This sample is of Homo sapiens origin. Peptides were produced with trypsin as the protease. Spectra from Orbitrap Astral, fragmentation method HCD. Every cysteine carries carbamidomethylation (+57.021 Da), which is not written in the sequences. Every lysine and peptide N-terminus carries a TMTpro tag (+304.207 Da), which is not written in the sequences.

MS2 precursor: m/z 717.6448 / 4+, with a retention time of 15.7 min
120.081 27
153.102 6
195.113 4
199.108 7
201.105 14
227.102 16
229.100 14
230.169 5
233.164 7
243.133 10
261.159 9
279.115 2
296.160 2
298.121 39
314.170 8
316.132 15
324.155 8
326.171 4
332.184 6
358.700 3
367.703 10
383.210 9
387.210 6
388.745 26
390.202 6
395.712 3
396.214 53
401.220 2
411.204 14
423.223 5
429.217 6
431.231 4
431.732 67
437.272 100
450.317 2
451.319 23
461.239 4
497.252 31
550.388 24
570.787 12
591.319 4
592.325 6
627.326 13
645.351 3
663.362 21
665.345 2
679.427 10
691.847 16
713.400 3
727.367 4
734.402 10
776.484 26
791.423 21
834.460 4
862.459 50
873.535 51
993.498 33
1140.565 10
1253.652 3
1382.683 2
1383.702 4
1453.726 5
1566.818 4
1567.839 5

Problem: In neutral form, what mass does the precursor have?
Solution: 2866.550 Da. Working: subtract the proton mass 1.00728 from the m/z, then multiply by 4.

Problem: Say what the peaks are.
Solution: 437.272 -> y5^2+ | 873.535 -> y5 | 862.459 -> b7 | 298.121 -> internal PMS-18 | 993.498 -> b8 | 120.081 -> immonium F | 388.745 -> y4^2+ | 776.484 -> y4 | 550.388 -> y2 | 451.319 -> y1 | 791.423 -> b6 | 663.362 -> b4 | 227.102 -> internal PE | 316.132 -> internal PMS | 201.105 -> internal PM-28 | 229.100 -> internal PM | 734.402 -> b5 | 679.427 -> y3 | 243.133 -> internal LE | 1140.565 -> b9 | 261.159 -> internal FL | 324.155 -> internal PPE | 314.170 -> internal LEA | 233.164 -> internal FL-28 | 199.108 -> internal PE-28 | 390.202 -> internal FLE | 592.325 -> b3 | 429.217 -> internal IPMS | 423.223 -> internal PPEV | 1453.726 -> b12 | 1566.818 -> b13 | 326.171 -> internal PEV | 195.113 -> internal PP | 461.239 -> internal FLEA | 834.460 -> a7 | 645.351 -> b4-18 | 1253.652 -> b10 | 1382.683 -> b11 | 279.115 -> internal MF | 296.160 -> internal LEA-18

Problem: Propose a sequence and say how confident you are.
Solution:
#1 GTEAAGAMFLEAIPMSIPPEVK (almost certain, 99%)